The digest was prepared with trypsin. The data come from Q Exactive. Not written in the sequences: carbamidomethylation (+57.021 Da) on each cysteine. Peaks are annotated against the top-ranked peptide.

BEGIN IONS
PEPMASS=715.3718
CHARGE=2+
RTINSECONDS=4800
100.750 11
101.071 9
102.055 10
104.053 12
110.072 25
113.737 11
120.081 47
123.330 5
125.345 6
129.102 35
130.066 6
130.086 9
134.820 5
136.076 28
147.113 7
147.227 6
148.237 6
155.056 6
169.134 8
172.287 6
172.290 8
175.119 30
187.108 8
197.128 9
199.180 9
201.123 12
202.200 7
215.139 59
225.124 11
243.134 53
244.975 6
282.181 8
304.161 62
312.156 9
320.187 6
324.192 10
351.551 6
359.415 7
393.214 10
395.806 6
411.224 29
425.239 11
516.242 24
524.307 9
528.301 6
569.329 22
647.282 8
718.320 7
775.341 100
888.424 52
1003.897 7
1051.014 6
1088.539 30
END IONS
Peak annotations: [(175.119, "y1 +R"), (304.161, "y2 +E"), (516.242, "y4 +PD"), (647.282, "y5 +M"), (718.320, "y6 +A"), (775.341, "y7 +G"), (888.424, "y8 +L"), (1088.539, "y10 +SL"), (243.134, "b2 +EI"), (225.124, "b2-H2O"), (324.192, "b3-H2O"), (411.224, "b4-H2O"), (524.307, "b5-H2O"), (102.055, "a1"), (215.139, "a2"), (187.108, "internal VS"), (201.123, "internal SL"), (104.053, "Imm-M")]
Interpretation: EIVSLLGAMPDER
Probability correct: 99%
Other candidates: -
Modified residues: none
Theoretical neutral mass: 1428.7283 Da
Share of listed intensity explained: 58%
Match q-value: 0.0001
Neutral mass: 1428.729 Da
Order not fixed by the main ion series: E1-I2, S4-L5, P10-D11